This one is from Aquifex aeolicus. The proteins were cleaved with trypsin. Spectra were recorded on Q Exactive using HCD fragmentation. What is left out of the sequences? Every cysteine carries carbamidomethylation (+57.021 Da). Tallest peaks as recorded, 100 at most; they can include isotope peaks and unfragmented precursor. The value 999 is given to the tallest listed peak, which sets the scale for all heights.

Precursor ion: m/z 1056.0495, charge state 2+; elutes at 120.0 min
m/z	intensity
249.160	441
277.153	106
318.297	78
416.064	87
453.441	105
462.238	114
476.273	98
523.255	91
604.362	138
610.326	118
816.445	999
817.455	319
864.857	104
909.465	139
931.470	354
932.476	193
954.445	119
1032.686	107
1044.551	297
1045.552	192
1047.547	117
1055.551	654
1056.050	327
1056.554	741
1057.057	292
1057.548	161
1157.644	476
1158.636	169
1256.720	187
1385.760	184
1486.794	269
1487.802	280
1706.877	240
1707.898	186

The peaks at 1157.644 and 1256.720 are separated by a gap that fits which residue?
The separation is 99.076, consistent with valine (V) at residue mass 99.068.

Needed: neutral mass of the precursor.
Subtract 1.00728 from the m/z and multiply the result by 2: 2110.084 Da.

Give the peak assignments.
476.273 is y4 | 604.362 is y5 +K | 816.445 is y7 +PD | 931.470 is y8 +D | 1044.551 is y9 +I | 1157.644 is y10 +L | 1256.720 is y11 +V | 1385.760 is y12 +E | 1486.794 is y13 +T | 1706.877 is y15 +GY | 277.153 is b2 +YI | 462.238 is b4 +QG | 954.445 is b8 | 909.465 is y16-NH3++ | 249.160 is a2 | 1047.547 is precursor-NH3++ | 1056.050 is precursor++ | 817.455 is y7 13C | 932.476 is y8 13C | 1045.552 is y9 13C | 1056.554 is precursor++ 13C | 1057.057 is precursor++ 13C2 | 1487.802 is y13 13C

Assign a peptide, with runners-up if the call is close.
YIQGYTEVLIDPDKESLK
Estimated confidence: high, 99%

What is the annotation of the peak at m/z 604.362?
What appears at m/z 604.362 is y5, namely the last 5 residues (KESLK), charge 1+.

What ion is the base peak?
m/z 816.445 is due to y7, that is, the last 7 residues (PDKESLK), charge 1+.